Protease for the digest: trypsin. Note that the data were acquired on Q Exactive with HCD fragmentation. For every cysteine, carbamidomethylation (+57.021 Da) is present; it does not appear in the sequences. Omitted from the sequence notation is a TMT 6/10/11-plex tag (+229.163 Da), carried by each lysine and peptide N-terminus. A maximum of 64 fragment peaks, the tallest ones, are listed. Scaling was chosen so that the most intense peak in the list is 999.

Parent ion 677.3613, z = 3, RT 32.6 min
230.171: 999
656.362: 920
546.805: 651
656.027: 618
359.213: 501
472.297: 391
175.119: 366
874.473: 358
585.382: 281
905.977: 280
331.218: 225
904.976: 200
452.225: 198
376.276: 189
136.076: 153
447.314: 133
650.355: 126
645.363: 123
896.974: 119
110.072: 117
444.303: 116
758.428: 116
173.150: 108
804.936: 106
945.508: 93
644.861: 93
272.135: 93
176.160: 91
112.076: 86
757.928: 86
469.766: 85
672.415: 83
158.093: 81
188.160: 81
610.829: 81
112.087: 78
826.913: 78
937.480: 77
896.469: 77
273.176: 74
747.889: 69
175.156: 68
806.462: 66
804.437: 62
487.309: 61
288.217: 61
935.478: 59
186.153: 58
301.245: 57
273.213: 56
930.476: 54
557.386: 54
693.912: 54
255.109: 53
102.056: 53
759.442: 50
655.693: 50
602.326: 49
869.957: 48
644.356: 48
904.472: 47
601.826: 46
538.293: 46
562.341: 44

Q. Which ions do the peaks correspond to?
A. immonium E at 102.056, immonium R-NH3 at 112.087, immonium Y at 136.076, y1-NH3 at 158.093, y1 at 175.119, tag ion at 230.171, y2-NH3 at 272.135, a1 at 331.218, b1 at 359.213, a2 at 444.303, y3 at 452.225, y5^2 at 469.766, b2 at 472.297, a3 at 557.386, b3 at 585.382, p-CH4SO^3 at 656.027, p-CH4SO^3 M+1 at 656.362, b4 at 672.415, b5 at 759.442, b6 at 874.473, b7 at 945.508

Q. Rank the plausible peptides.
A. ELLSSDAM(+15.99)KEYNR, 99%

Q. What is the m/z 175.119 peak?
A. The ion observed at m/z 175.119 is y1. It represents the last residue (R), charge 1+.

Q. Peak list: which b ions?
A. b1, b2, b3, b4, b5, b6 and b7.

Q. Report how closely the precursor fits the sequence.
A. Theoretical m/z 677.3591; mass error +3.2 ppm.

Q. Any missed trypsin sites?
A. 1 (after K9).